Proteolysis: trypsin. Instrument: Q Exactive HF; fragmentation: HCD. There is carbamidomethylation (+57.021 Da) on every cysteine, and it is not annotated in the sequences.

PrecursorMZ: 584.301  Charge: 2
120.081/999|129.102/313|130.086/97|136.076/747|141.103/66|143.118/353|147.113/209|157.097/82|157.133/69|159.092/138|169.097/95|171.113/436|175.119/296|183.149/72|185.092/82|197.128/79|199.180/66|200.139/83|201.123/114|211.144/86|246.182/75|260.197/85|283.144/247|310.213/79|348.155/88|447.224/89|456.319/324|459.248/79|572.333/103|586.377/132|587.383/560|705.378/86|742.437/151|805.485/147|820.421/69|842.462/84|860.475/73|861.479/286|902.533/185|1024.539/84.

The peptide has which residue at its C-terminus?
Arginine, symbol R.

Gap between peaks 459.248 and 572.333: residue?
Between the peaks lies a gap of 113.085, matching leucine or isoleucine (L/I), for which the residue mass is 113.084.

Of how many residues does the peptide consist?
Peptide length = 9 residues.

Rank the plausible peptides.
1. FYDGLIFHR - 95%

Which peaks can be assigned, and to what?
120.081 [Imm-F], 136.076 [Imm-Y], 175.119 [y1+], 283.144 [a2+], 742.437 [y6+], 572.333 [y4+], 459.248 [y3+]

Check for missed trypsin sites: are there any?
No, none.

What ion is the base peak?
m/z: 120.081 | Ion: Imm-F | Description: the immonium ion of phenylalanine

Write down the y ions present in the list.
y1, y3, y4 and y6.

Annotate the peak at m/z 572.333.
You are looking at y4+ at m/z 572.333, which corresponds to the last 4 residues (IFHR), charge 1+.